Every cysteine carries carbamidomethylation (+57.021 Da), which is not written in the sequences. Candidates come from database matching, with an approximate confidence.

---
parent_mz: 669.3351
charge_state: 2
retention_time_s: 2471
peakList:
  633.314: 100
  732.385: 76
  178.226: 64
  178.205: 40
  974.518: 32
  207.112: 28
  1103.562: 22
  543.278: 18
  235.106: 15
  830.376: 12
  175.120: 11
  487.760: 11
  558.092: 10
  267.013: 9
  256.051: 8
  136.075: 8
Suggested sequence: AYEK[+114.0429]VGCQLR - 0.99
PTMs: a diglycine remnant of ubiquitin on K4
Molecular formula: C56H92N18O18S
Calculated mass: 1336.6558 Da
Intensity explained: 69%
Taxon: Homo sapiens
Fragment ions: 136.075 is imm Y; 175.120 is y1; 207.112 is a2; 235.106 is b2; 487.760 is y7(2+); 543.278 is y8-H2O(2+); 633.314 is y5; 732.385 is y6; 974.518 is y7; 1103.562 is y8

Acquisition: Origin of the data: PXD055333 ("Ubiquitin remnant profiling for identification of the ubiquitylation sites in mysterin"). In terms of species, the sample is from Homo sapiens. Experimental condition: strain: HEK293T; material: cells; genotype: mysterin RING finger mutant (H4014N) overexpression; extract: K-ε-GG ubiquitin remnant peptide enrichment. Proteins were digested with trypsin. Fragmentation: HCD; instrument: Orbitrap Fusion Lumos.